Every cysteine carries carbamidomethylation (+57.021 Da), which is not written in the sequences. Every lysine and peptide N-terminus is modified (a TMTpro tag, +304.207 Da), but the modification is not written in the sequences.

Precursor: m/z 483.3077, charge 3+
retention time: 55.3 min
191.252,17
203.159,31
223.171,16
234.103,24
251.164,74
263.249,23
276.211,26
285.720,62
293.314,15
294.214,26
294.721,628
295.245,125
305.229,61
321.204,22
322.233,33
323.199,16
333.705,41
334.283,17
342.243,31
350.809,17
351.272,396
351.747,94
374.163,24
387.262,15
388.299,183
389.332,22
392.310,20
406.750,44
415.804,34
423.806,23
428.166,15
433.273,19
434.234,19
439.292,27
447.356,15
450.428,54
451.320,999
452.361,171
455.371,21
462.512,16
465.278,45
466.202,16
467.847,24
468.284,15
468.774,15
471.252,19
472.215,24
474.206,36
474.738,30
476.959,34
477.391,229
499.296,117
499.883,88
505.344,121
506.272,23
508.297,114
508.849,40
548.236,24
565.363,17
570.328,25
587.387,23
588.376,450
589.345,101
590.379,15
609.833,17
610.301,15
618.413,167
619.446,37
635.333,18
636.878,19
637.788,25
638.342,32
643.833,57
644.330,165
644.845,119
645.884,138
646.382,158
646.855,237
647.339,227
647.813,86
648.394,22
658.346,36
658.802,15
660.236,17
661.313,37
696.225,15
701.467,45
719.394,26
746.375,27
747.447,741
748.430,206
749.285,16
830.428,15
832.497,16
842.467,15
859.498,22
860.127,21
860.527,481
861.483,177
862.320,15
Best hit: SLLELHK
Certainty: 98%
Not ruled out: nothing close
Precursor error: -2.9 ppm
Explained intensity: 37%
Neutral mass: 1446.901 Da
Order not shown by the fragments: S1-L2
Annotated peaks: {"y4-H2O++": 406.750, "y1": 451.320, "b6++": 499.296, "b2": 505.344, "y2": 588.376, "b3": 618.413, "y3": 701.467, "b4": 747.447, "b5": 860.527}

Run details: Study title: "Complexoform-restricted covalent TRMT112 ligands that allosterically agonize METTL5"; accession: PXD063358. The sample was sourced from Homo sapiens. Sample conditions: strain: Ramos; material: cells; extract: streptavidin enrichment of probe-labelled proteins (protein-directed ABPP); method: TMT multiplex, MS3, Orbitrap; multiplexed conditions: DMSO or competitors FWG-1A, FWG-1B, FWG-2A, FWG-2B (50 µM, 3 h) followed by alkyne probes FWG-3A, FWG-3B, FWG-4A, FWG-4B (10 µM, 1 h); fraction: 09. Peptides were produced with trypsin as the protease. Fragmentation method: CID.